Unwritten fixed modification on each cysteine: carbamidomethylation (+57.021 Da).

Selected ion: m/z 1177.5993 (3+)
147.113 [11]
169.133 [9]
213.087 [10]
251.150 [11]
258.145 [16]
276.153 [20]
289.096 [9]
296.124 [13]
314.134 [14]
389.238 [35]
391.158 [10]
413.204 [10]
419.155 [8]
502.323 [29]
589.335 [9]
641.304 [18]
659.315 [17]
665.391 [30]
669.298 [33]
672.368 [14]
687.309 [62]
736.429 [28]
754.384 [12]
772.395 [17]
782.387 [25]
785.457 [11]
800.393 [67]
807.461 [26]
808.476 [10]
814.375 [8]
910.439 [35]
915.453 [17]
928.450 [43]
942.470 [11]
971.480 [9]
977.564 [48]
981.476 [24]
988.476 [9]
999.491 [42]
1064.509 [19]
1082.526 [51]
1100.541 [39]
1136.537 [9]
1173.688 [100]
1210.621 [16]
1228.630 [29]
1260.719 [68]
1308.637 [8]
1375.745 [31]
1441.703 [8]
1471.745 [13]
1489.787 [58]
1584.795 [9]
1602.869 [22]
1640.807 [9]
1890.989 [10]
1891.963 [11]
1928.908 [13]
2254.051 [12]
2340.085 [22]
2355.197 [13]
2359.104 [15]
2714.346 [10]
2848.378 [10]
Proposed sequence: ESGYLHIQATKPDTVGCALNDSPVGLAAYILEK (confidence 99%)
Modified residues: only the fixed ones; Elemental formula: C156H248N40O51S; Monoisotopic mass: 3529.7763 Da; Mass error: -0.1 ppm; Cleavages seen: 19 of 32; Measured neutral mass: 3529.776 Da
Assigned peaks: 147.113 (y1), 213.087 (PD internal), 251.150 (LH internal), 258.145 (y2-H2O), 276.153 (y2), 289.096 (GCA internal), 296.124 (PDT-H2O internal), 314.134 (PDT internal), 389.238 (y3), 413.204 (PDTV internal), 419.155 (b4-H2O), 502.323 (y4), 659.315 (a6), 665.391 (y5), 669.298 (b6-H2O), 687.309 (b6), 736.429 (y6), 772.395 (a7), 782.387 (b7-H2O), 800.393 (b7), 807.461 (y7), 910.439 (b8-H2O), 928.450 (b8), 977.564 (y9), 981.476 (b9-H2O), 999.491 (b9), 1082.526 (b10-H2O), 1100.541 (b10), 1173.688 (y11), 1210.621 (b11-H2O), 1228.630 (b11), 1260.719 (y12), 1375.745 (y13), 1489.787 (y14), 1602.869 (y15), 1928.908 (b18), 2254.051 (b21-NH3), 2340.085 (b22-H2O), 2714.346 (y26-NH3), 2848.378 (b28-H2O)

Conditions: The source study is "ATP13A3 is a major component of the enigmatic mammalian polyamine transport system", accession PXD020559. Sample organism: Cricetulus griseus. Sample conditions: strain: CHO cells; material: cells; extract: membrane fraction. Digestion enzyme: trypsin. Acquisition was done on Q Exactive HF. Fragment peaks have been charge-reduced to 1+ wherever their charge could be determined.